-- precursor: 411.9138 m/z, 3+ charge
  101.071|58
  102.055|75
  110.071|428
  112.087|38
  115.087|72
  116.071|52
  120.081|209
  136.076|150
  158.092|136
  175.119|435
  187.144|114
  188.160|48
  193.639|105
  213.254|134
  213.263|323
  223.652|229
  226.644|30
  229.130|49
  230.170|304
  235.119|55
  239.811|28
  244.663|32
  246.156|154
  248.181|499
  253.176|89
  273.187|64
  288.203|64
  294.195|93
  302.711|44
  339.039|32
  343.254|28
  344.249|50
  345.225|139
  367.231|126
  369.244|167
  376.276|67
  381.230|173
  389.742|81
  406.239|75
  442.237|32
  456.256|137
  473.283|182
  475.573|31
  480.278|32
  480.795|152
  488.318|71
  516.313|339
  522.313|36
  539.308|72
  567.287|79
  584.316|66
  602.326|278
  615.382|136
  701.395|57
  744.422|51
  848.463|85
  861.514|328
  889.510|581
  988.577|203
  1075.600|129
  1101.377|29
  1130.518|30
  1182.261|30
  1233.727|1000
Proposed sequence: [TMT6plex]-RFVEQVAR
Confidence: 99%
Runners-up: none
Mods: a TMT 6/10/11-plex tag on the N-terminus; Molecular formula: C52[13C]4H93N16[15N]O14; Theoretical neutral mass: 1232.7192 Da; Precursor mass error: +0.3 ppm; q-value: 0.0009; Species: Homo sapiens; Stretches of unproven order: none
Fragment matches:
immonium Q	101.071
immonium E	102.055
immonium R-NH3	112.087
immonium F	120.081
y1-NH3	158.092
y1	175.119
b1++	193.639
y2-NH3	229.130
intact tag	230.170
y2	246.156
y3	345.225
b4++	381.230
precursor-NH3+++	406.239
y4-NH3	456.256
y4	473.283
b2-NH3	516.313
y5-H2O	584.316
y5	602.326
b3-NH3	615.382
y6	701.395
b4-NH3	744.422
y7	848.463
a5	861.514
b5	889.510
b6	988.577
precursor	1233.727

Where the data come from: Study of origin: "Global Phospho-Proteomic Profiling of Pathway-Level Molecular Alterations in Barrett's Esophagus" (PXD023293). The biological material was derived from Homo sapiens. Conditions of this sample: material: esophageal biopsy; multiplexed: Barrett's esophagus, paired adjacent normal and non-Barrett's control biopsies. Proteins were proteolysed with trypsin. The data come from Q Exactive HF-X. The peak lists were processed by MaxQuant, which moves fragments of known charge to their 1+ m/z.